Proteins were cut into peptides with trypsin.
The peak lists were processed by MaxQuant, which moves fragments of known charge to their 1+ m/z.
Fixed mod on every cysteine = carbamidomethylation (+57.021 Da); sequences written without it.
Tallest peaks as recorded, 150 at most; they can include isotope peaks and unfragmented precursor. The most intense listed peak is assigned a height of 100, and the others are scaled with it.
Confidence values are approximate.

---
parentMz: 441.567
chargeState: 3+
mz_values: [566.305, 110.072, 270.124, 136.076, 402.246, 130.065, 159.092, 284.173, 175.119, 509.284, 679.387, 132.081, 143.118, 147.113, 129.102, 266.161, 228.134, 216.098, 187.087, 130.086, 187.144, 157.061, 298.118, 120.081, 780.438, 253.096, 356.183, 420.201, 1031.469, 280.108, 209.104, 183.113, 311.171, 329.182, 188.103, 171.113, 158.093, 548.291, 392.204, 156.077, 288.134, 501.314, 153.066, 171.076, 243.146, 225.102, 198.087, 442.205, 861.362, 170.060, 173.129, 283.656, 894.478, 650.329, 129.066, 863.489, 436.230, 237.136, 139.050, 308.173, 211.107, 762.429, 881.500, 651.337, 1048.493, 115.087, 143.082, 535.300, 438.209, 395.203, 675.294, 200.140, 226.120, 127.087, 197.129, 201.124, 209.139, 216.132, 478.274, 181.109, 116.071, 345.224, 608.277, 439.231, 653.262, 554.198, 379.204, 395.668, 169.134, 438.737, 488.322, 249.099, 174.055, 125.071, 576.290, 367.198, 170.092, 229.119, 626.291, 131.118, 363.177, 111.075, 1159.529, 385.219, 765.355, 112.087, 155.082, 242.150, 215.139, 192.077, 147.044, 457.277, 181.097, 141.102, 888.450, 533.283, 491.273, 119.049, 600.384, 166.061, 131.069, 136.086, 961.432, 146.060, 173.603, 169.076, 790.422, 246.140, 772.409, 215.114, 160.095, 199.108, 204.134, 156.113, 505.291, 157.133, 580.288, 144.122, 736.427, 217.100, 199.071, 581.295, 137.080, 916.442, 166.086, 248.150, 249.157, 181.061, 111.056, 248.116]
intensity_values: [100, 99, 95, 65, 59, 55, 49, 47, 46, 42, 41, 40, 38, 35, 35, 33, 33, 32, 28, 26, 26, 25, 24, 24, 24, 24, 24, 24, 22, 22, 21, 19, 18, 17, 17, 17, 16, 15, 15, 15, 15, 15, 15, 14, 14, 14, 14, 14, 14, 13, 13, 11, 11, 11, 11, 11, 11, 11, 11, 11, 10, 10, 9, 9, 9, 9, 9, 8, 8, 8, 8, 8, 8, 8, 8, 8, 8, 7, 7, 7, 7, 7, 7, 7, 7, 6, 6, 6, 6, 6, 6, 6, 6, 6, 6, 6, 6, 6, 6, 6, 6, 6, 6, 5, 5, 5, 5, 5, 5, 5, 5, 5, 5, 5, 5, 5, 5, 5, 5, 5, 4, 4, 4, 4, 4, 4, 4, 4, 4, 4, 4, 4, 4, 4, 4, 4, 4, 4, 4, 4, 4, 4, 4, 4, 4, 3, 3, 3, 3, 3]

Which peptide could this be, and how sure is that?
EWLNTLGPQHK - 0.99

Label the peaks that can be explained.
110.072 H immonium, 111.075 H immonium M+1, 129.102 y1-H2O, 130.086 y1-NH3, 147.113 y1, 159.092 W immonium, 160.095 W immonium M+1, 266.161 y2-H2O, 283.656 y5^2+, 284.173 y2, 288.134 a2, 298.118 b2-H2O, 311.171 internal LNT-H2O, 329.182 internal LNT, 363.177 internal PQH, 395.203 y3-NH3, 420.201 internal GPQH, 438.737 y8-H2O^2+, 439.231 y8-NH3^2+, 491.273 y4-H2O, 509.284 y4, 566.305 y5, 580.288 b10-NH3^2+, 626.291 b5-H2O, 679.387 y6, 762.429 y7-H2O, 780.438 y7, 894.478 y8